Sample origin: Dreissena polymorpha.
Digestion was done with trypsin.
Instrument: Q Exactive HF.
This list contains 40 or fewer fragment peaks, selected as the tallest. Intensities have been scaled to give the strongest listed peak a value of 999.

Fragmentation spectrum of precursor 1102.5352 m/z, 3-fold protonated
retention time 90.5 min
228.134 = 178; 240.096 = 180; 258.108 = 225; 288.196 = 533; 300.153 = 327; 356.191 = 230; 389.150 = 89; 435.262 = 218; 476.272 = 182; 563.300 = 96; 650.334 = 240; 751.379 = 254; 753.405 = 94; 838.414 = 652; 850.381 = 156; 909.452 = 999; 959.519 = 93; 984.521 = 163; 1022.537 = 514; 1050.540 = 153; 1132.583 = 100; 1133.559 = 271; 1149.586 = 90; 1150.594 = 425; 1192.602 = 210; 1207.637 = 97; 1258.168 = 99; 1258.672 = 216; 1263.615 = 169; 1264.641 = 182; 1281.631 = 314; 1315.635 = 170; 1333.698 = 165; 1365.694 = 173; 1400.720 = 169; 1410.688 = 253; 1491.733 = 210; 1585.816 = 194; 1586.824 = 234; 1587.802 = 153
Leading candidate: unassigned